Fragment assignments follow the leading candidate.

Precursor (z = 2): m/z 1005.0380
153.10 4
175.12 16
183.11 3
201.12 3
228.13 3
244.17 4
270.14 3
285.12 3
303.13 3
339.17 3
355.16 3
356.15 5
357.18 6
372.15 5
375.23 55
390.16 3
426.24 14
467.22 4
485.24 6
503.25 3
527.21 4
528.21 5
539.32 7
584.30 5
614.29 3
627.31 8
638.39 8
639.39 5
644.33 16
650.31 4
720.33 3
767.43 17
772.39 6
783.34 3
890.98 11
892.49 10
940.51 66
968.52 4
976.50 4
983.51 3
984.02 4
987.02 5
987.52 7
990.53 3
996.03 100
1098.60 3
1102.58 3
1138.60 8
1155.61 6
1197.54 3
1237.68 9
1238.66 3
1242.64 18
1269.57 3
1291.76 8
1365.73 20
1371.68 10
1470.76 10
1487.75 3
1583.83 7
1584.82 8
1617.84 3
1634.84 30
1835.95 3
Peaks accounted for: y1 +R at 175.12 | y5 at 644.33 | y6 +Q at 772.39 | y11 at 1238.66 | b12 at 1138.60 | b13 +V at 1237.68 | b14 +Q at 1365.73 | y5-NH3 at 627.31 | b2-H2O at 153.10 | b16-H2O++ at 767.43 | p-H2O++ at 996.03
Sequence: AVLHVHGGGGPRVQVSPE(+57.02)R
Match confidence: speculative
Alternative assignments: nothing close
Neutral mass: 2008.061 Da

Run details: This sample is of Homo sapiens origin. Sample conditions: strain: HepG2; material: cell lysate; genotype: stable expression of FLAG-tagged CAD; treatment: pull-down with bait FLAG-CAD; extract: anti-FLAG M2 affinity purification, on-bead tryptic digest. The proteins were cleaved with trypsin. Spectra from Q Exactive, fragmentation method HCD.